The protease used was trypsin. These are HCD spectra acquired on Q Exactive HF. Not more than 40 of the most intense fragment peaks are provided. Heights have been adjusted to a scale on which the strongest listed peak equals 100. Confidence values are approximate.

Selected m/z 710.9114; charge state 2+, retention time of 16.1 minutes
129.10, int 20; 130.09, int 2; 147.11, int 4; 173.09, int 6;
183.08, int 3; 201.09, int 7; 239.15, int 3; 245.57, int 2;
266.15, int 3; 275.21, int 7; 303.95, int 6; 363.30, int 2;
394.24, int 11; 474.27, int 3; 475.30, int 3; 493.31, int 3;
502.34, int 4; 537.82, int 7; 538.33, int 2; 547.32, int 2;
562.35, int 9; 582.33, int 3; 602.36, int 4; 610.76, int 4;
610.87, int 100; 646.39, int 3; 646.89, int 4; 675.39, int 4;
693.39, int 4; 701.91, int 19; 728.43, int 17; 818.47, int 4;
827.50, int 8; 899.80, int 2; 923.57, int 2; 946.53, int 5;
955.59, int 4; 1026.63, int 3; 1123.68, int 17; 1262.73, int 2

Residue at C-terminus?
It is lysine (K).

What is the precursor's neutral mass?
In daltons, 1419.808, from (m/z − 1.00728) × 2.

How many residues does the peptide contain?
Number of residues: 13.

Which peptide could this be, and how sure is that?
#1 EAPPAKVPEVQKK (0.99)

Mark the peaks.
- y1, 147.11
- y2, 275.21
- y4, 502.34
- y6, 728.43
- y7, 827.50
- y8, 955.59
- y9, 1026.63
- y10, 1123.68
- y10++, 562.35
- y11++, 610.87
- y12++, 646.39
- b2, 201.09
- b7, 693.39
- y1-H2O, 129.10
- y1-NH3, 130.09
- y11-NH3++, 602.36
- b2-H2O, 183.08
- b7-H2O, 675.39
- a2, 173.09
- prec-H2O++, 701.91
- internal-APP, 266.15
- internal-PPAK, 394.24
- internal-PPAKV, 493.31
- internal-PEVQK, 582.33
- y12++ 13C, 646.89

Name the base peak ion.
Ion: y11++. m/z: 610.87. Corresponds to the last 11 residues (PPAKVPEVQKK), charge 2+.

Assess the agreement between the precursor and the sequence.
Theory gives m/z 710.9116; the error is then -0.2 ppm.